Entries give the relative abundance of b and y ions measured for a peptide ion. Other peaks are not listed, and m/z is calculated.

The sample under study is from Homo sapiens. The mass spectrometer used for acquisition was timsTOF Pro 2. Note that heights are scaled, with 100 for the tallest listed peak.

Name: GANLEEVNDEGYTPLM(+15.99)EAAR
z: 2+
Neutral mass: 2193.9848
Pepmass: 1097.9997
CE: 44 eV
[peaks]
614.278:73 (b6+)
713.346:100 (b7+)
803.408:86 (y7+)
827.389:54 (b8+)
904.456:86 (y8+)
942.416:75 (b9+)
1067.519:46 (y9+)
1071.459:49 (b10+)
1581.721:59 (y14+)

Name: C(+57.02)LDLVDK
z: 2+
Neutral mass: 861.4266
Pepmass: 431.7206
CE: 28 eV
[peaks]
262.140:100 (y2+)
361.208:59 (y3+)
389.149:57 (b3+)
474.292:41 (y4+)
502.233:52 (b4+)
589.319:97 (y5+)
702.403:59 (y6+)

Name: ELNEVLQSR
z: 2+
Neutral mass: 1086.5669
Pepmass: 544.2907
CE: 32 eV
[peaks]
262.151:100 (y2+)
390.210:50 (y3+)
503.294:68 (y4+)
602.362:79 (y5+)
698.372:66 (b6+)
731.405:49 (y6+)
845.448:40 (y7+)
958.532:59 (y8+)

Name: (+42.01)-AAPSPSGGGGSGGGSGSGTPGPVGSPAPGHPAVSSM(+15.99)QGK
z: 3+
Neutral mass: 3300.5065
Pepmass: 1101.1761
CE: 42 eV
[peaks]
369.177:91 (b4+)
566.260:68 (y5+)
606.296:50 (y12++)
610.283:14 (b7+)
667.305:68 (b8+)
733.856:10 (y15++)
752.361:38 (y7+)
762.367:54 (y16++)
868.380:51 (b11+)
920.451:54 (y9+)
937.465:86 (y20++)
987.989:73 (y21++)
1016.499:100 (y22++)
1057.510:50 (y10+)
1189.064:68 (y27++)
1211.584:35 (y12+)
1261.090:26 (y29++)
1467.176:45 (y35++)

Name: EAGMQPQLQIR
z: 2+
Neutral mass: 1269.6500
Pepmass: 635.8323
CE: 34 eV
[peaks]
258.108:69 (b3+)
517.208:87 (b5+)
529.346:100 (y4+)
657.404:81 (y5+)
754.457:78 (y6+)
882.516:56 (y7+)
1070.578:54 (y9+)

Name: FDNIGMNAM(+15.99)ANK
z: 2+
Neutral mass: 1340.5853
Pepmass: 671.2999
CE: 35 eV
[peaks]
263.103:72 (b2+)
377.146:100 (b3+)
479.228:52 (y4+)
550.265:70 (y5+)
664.308:82 (y6+)
795.349:37 (y7+)
852.370:52 (y8+)
863.372:37 (b8+)
1079.497:35 (y10+)

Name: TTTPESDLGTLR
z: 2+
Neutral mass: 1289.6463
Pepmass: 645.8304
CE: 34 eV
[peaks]
446.272:63 (y4+)
559.356:54 (y5+)
674.383:45 (y6+)
732.305:51 (b7+)
761.415:100 (y7+)
890.458:57 (y8+)
902.410:41 (b9+)
987.511:95 (y9+)
1088.558:47 (y10+)

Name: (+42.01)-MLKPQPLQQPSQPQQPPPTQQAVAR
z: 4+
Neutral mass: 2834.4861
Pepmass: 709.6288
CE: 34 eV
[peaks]
287.142:37 (b2+)
336.693:52 (y6++)
369.204:5 (b6++)
415.237:21 (b3+)
435.743:26 (y8++)
484.270:48 (y9++)
489.776:44 (b8++)
512.290:26 (b4+)
532.796:54 (y10++)
544.320:30 (y5+)
553.805:100 (b9++)
640.349:40 (b5+)
645.847:22 (b11++)
672.379:31 (y6+)
709.381:96 (y13++)
737.401:27 (b6+)
773.410:29 (y14++)
850.486:37 (b7+)
865.453:28 (y16++)
870.479:22 (y8+)
929.482:27 (y17++)
934.988:22 (b16++)
967.532:38 (y9+)
978.544:22 (b8+)
1064.585:33 (y10+)
1106.603:39 (b9+)
1192.643:23 (y11+)
1418.746:17 (b12+)

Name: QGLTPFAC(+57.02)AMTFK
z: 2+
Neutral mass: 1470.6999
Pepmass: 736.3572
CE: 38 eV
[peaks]
299.171:22 (b3+)
395.229:31 (y3+)
400.219:100 (b4+)
828.374:37 (y7+)
1072.495:28 (y9+)